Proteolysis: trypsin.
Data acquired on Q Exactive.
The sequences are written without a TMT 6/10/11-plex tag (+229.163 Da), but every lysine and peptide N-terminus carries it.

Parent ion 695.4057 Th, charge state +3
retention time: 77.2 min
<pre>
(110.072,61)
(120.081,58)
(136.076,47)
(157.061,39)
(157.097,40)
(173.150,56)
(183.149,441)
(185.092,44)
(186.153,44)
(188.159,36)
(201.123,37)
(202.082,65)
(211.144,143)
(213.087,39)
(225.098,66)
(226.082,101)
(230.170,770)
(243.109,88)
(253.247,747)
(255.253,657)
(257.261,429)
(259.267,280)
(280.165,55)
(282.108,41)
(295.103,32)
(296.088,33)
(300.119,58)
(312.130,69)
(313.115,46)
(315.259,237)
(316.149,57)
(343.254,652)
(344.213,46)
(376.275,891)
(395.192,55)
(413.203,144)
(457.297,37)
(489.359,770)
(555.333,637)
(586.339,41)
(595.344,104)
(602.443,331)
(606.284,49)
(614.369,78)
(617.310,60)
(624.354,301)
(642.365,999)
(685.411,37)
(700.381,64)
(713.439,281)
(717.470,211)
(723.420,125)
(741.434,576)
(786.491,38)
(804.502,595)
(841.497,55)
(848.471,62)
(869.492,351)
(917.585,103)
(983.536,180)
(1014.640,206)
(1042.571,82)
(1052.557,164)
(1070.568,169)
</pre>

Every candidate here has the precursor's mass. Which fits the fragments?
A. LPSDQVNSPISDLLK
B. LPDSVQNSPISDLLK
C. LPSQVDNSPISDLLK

Selected: B, LPDSVQNSPISDLLK.

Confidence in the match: secure
Peak labels: 642.37 -> b4 | 376.28 -> y1 | 230.17 -> cleaved tag | 489.36 -> y2 | 343.25 -> b1 | 555.33 -> b3 | 804.50 -> y5 | 741.43 -> b5 | 183.15 -> internal PI-CO | 869.49 -> b6 | 602.44 -> y3 | 624.35 -> b4-H2O | 713.44 -> a5 | 315.26 -> a1 | 717.47 -> y4 | 1014.64 -> y7 | 983.54 -> b7 | 1070.57 -> b8 | 1052.56 -> b8-H2O | 413.20 -> internal PISD | 211.14 -> internal PI | 723.42 -> b5-H2O | 917.59 -> y6 | 243.11 -> internal QN | 1042.57 -> a8 | 614.37 -> a4 | 202.08 -> internal NS | 300.12 -> internal PDS | 316.15 -> internal ISD | 841.50 -> a6 | 185.09 -> internal SP | 282.11 -> internal PDS-H2O | 157.10 -> internal SP-CO | 213.09 -> internal PD | 786.49 -> y5-H2O | 201.12 -> internal IS